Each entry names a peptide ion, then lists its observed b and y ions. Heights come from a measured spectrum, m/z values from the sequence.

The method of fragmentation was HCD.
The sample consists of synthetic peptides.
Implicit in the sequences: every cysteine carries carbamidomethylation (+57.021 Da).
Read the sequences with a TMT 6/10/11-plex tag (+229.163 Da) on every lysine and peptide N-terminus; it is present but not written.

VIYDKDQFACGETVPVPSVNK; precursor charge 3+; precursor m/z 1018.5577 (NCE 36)
329.2386 : 17% b1+;
376.2757 : 12% y1+;
387.2396 : 18% y5++;
442.3227 : 10% b2+;
490.3187 : 21% y2+;
539.3391 : 2% b5++;
589.3871 : 10% y3+;
596.8525 : 28% b6++;
605.3860 : 4% b3+;
660.8818 : 10% b7++;
676.4191 : 9% y4+;
720.4130 : 26% b4+;
734.4160 : 13% b8++;
769.9346 : 14% b9++;
773.4719 : 100% y5+;
849.9499 : 12% b10++;
872.5403 : 7% y6+;
878.4606 : 9% b11++;
942.9819 : 35% b12++;
969.5930 : 75% y7+;
993.5058 : 35% b13++;
1043.0400 : 16% b14++;
1068.6615 : 6% y8+;
1077.6709 : 1% b5+;
1091.5664 : 1% b15++;
1141.1006 : 3% b16++;
1167.6300 : 3% y17++;
1169.7091 : 4% y9+;
1192.6978 : 7% b6+;
1306.6752 : 1% y19++;
1320.7563 : 3% b7+;
1355.7732 : 2% y11+;
1363.2172 : 1% y20++;
1467.8248 : 2% b8+;
1515.8038 : 2% y12+;
1538.8619 : 2% b9+;
1586.8409 : 1% y13+

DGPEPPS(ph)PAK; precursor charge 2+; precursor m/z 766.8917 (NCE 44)
345.1971 : 100% b1+;
376.2757 : 82% y1+;
402.2186 : 62% b2+;
447.3128 : 18% y2+;
499.2714 : 31% b3+;
544.3656 : 79% y3+;
628.3140 : 90% b4+;
725.3668 : 21% b5+

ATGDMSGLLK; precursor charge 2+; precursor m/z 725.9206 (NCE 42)
301.2073 : 55% b1+;
376.2757 : 80% y1+;
402.2550 : 23% b2+;
459.2765 : 10% b3+;
489.3598 : 39% y2+;
574.3034 : 100% b4+;
602.4438 : 10% y3+;
659.4653 : 19% y4+;
705.3439 : 17% b5+;
746.4974 : 15% y5+;
792.3759 : 15% b6+;
849.3974 : 37% b7+;
877.5378 : 19% y6+;
962.4814 : 25% b8+;
992.5648 : 3% y7+;
1049.5863 : 6% y8+;
1075.5656 : 9% b9+;
1150.6339 : 7% y9+

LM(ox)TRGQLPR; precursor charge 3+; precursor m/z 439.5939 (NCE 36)
136.5895 : 4% y2++;
175.1190 : 60% y1+;
193.1315 : 2% y3++;
272.1717 : 66% y2+;
343.2543 : 46% b1+;
363.7221 : 97% y6++;
374.2229 : 5% b4++;
385.2558 : 37% y3+;
402.7336 : 3% b5++;
414.2459 : 36% y7++;
466.7629 : 29% b6++;
487.7636 : 3% y8++;
490.2897 : 16% b2+;
513.3143 : 24% y4+;
523.3049 : 14% b7++;
570.3358 : 100% y5+;
571.8313 : 3% b8++;
591.3373 : 3% b3+;
827.4846 : 3% y7+;
932.5185 : 1% b6+

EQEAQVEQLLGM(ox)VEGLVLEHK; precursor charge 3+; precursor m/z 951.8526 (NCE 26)
376.2757 : 50% y1+;
512.8213 : 50% y7++;
513.3347 : 100% y2+;
642.3773 : 50% y3+;
728.9052 : 50% y11++;
755.4613 : 75% y4+;
815.4097 : 25% b5+;
854.5297 : 50% y5+;
914.4781 : 50% b6+;
1024.6353 : 50% y7+;
1043.5206 : 25% b7+;
1153.6779 : 50% y8+;
1171.5792 : 25% b8+;
1284.6633 : 50% b9+;
1397.7474 : 50% b10+;
1456.8031 : 50% y11+